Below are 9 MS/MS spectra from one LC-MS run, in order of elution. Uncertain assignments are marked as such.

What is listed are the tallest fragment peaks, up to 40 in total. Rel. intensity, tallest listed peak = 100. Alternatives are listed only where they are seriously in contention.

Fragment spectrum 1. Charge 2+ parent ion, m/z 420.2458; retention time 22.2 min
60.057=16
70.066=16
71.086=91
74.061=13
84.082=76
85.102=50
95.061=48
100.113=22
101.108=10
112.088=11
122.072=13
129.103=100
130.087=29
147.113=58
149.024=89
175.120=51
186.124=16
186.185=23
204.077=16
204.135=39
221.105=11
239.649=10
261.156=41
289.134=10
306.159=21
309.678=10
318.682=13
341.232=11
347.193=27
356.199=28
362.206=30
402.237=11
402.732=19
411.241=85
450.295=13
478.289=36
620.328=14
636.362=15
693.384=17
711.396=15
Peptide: RK[+56.0262]HTGGK
Assignment confidence: 0.90
Other contenders: n/a
Observed mass: 838.477 Da
Assignments: 129.103 [y1-H2O], 411.241 [precursor-H2O 2+], 84.082 [imm(K-NH3)], 147.113 [y1], 261.156 [y3], 204.135 [y2], 478.289 [b3], 362.206 [y4], 130.087 [y1-NH3], 347.193 [b6 2+], 693.384 [b6], 186.124 [y2-H2O], 636.362 [b5], 318.682 [b5 2+], 450.295 [a3], 74.061 [imm(T)], 112.088 [imm(R-NH3)], 341.232 [b2], 101.108 [imm(K)], 309.678 [b5-H2O 2+]

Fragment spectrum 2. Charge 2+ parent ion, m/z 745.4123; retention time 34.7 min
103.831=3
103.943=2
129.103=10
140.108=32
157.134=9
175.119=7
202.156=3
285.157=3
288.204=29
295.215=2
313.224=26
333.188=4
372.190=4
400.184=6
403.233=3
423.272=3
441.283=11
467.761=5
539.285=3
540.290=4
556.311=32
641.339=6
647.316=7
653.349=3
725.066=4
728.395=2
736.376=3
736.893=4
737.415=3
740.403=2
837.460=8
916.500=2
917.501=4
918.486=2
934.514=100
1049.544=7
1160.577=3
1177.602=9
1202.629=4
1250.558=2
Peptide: KK[+56.0262]QDPPVTHDLR
Assignment confidence: 0.50
Other contenders: K[+56.0262]KQDPPVTHDLR (0.40)
Observed mass: 1488.810 Da
Assignments (best match): 934.514 [y8], 556.311 [b4], 288.204 [y2], 313.224 [b2], 441.283 [b3], 1177.602 [y10], 837.460 [y7], 647.316 [internal-PPVTHD], 1049.544 [y9], 175.119 [y1], 641.339 [y5], 467.761 [y8 2+], 1202.629 [b10], 540.290 [y4], 736.893 [precursor-NH3 2+], 1160.577 [y10-NH3], 423.272 [b3-H2O], 403.233 [y3], 539.285 [b4-NH3], 916.500 [y8-H2O], 295.215 [b2-H2O], 740.403 [y6]

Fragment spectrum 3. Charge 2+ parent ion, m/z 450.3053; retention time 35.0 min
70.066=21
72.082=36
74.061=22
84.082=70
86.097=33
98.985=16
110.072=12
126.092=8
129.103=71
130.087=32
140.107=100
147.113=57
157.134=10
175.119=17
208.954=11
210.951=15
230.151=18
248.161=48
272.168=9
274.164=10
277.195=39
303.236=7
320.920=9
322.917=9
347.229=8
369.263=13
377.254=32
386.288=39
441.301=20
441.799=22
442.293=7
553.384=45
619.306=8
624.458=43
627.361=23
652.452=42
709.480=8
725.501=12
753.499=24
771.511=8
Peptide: RLVK[+56.0262]VTK
Assignment confidence: 0.90
Other contenders: n/a
Observed mass: 898.596 Da
Assignments: 129.103 [y1-H2O], 84.082 [imm(K-NH3)], 147.113 [y1], 248.161 [y2], 553.384 [b4], 624.458 [a5], 652.452 [b5], 277.195 [b4 2+], 72.082 [imm(V)], 86.097 [imm(L/I)], 377.254 [b6 2+], 130.087 [y1-NH3], 753.499 [b6], 74.061 [imm(T)], 441.799 [precursor-H2O 2+ iso1], 441.301 [precursor-H2O 2+], 230.151 [y2-H2O], 369.263 [b3], 725.501 [a6], 347.229 [y3]

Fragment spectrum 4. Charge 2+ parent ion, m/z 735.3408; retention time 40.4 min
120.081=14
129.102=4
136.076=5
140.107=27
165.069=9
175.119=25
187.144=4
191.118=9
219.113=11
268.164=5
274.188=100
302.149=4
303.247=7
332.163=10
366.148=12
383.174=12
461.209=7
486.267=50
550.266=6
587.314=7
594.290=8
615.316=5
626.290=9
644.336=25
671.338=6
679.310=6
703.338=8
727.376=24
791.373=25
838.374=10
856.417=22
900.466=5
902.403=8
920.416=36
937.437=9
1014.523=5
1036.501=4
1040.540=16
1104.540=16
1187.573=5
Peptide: FAMK[+72.0211]EM[+15.9949]GTPDVR
Assignment confidence: 0.75
Other contenders: n/a
Observed mass: 1468.667 Da
Assignments: 274.188 [y2], 486.267 [y4], 920.416 [y8], 791.373 [y7], 644.336 [y6], 175.119 [y1], 727.376 [y7-CH4SO], 856.417 [y8-CH4SO], 120.081 [imm(F)], 219.113 [b2], 332.163 [internal-MK[+72.0211]], 191.118 [a2], 626.290 [y10 2+], 703.338 [precursor-CH4SO 2+], 594.290 [y10-CH4SO 2+], 902.403 [y8-H2O], 461.209 [internal-MK[+72.0211]E], 587.314 [y5], 679.310 [b5], 550.266 [b4], 1187.573 [y10-CH4SO]

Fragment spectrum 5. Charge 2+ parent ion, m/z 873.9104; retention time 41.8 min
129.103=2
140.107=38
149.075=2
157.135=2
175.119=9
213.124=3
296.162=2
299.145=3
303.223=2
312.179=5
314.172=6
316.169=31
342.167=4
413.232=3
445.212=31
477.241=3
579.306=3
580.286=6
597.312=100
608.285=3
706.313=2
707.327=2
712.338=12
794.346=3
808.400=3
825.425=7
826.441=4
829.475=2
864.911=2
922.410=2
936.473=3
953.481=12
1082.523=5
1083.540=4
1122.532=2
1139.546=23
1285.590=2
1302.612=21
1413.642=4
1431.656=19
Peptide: MK[+56.0262]EYGEQIDPSTHR
Assignment confidence: 0.90
Other contenders: n/a
Observed mass: 1745.806 Da
Assignments: 597.312 [y5], 445.212 [b3], 316.169 [b2], 1139.546 [y10], 1302.612 [y11], 1431.656 [y12], 712.338 [y6], 953.481 [y8], 175.119 [y1], 825.425 [y7], 314.172 [internal-K[+56.0262]E], 580.286 [y5-NH3], 1082.523 [y9], 312.179 [y2], 1413.642 [y12-H2O], 299.145 [b2-NH3], 808.400 [y13 2+], 477.241 [y8 2+], 579.306 [y5-H2O], 413.232 [y3], 794.346 [b6], 922.410 [b7], 1122.532 [y10-NH3], 707.327 [y12-H2O 2+], 1285.590 [y11-NH3], 864.911 [precursor-H2O 2+], 296.162 [internal-K[+56.0262]E-H2O]

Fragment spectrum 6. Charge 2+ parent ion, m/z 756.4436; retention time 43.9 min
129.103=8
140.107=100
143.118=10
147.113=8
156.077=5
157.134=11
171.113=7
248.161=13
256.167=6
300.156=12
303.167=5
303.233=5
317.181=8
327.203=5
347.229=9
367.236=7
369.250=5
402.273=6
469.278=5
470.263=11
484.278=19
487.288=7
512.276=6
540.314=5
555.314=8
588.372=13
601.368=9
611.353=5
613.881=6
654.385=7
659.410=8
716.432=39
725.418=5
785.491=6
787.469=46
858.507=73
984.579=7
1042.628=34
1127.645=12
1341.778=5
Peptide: AITSPLAAGSK[+56.0262]PSKK
Assignment confidence: 0.20
Other contenders: AITSPLAAGSKPSK[+56.0262]K (0.15)
Observed mass: 1510.873 Da
Assignments (best match): 858.507 [y8], 787.469 [y7], 1042.628 [y10], 157.134 [a2], 470.263 [b5], 147.113 [y1], 129.103 [y1-H2O], 654.385 [b7], 256.167 [internal-LAA], 725.418 [b8]

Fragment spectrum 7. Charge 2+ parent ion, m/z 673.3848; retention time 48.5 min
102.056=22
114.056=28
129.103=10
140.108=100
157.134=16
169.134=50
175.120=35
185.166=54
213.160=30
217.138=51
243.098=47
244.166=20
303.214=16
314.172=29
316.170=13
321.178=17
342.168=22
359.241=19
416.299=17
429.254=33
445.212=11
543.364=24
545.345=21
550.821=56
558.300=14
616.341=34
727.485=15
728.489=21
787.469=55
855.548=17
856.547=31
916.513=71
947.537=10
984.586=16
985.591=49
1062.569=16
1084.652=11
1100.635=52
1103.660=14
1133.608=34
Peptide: VLADTK[+56.0262]ELVSSK
Assignment confidence: 0.40
Other contenders: n/a
Observed mass: 1344.755 Da
Assignments: 185.166 [a2], 1133.608 [y10], 213.160 [b2], 102.056 [imm(E)], 321.178 [y3], 1062.569 [y9], 558.300 [y10-H2O 2+], 947.537 [y8], 129.103 [y1-H2O]

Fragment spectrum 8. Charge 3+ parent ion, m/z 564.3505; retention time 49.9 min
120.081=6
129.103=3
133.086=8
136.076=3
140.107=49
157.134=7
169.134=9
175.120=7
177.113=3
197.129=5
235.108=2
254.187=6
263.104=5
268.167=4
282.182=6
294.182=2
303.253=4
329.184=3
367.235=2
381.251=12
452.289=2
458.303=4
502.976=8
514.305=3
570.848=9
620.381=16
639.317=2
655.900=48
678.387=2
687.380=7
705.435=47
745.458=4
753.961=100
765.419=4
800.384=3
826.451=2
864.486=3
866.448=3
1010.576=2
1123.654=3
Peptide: K[+56.0262]PVAVLK[+56.0262]RPSQLSR
Assignment confidence: 0.90
Other contenders: n/a
Observed mass: 1690.030 Da
Assignments: 753.961 [y13 2+], 655.900 [y11 2+], 705.435 [y12 2+], 620.381 [y10 2+], 381.251 [b3], 169.134 [internal-PV-CO], 570.848 [y9 2+], 502.976 [y13 3+], 687.380 [y6], 175.120 [y1], 157.134 [a1], 282.182 [b2], 254.187 [a2], 197.129 [internal-PV], 268.167 [internal-PVA], 329.184 [internal-SQL], 1123.654 [y9-NH3], 514.305 [y8 2+], 452.289 [b4], 1010.576 [y8-NH3], 826.451 [y7-NH3], 367.235 [internal-PVAV]

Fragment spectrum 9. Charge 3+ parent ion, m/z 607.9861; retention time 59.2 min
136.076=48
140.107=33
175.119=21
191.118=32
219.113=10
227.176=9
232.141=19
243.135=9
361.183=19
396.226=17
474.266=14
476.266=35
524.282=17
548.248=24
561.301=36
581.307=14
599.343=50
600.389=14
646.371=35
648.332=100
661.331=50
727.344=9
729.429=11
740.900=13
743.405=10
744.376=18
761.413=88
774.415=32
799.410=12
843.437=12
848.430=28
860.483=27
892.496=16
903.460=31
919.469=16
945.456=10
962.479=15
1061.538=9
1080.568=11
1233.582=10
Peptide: AFPNK[+56.0262]QGYVLSSIEGR
Assignment confidence: 0.80
Other contenders: n/a
Observed mass: 1820.936 Da
Assignments: 648.332 [y6], 761.413 [y7], 136.076 [imm(Y)], 561.301 [y5], 191.118 [a2], 860.483 [y8], 175.119 [y1], 232.141 [y2], 361.183 [y3], 524.282 [internal-PNK[+56.0262]Q], 396.226 [internal-PNK[+56.0262]], 962.479 [b8], 474.266 [y4], 581.307 [internal-PNK[+56.0262]QG], 799.410 [b7], 1080.568 [y10], 219.113 [b2], 945.456 [b8-NH3], 743.405 [y7-H2O], 243.135 [internal-IE], 1061.538 [b9]

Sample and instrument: Source organism: Homo sapiens. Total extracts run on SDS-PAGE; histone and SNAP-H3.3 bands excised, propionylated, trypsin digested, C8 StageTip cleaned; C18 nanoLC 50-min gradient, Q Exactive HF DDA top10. The peptides come from proteins digested with trypsin. For these measurements the instrument was Q Exactive HF and fragmentation was done by HCD.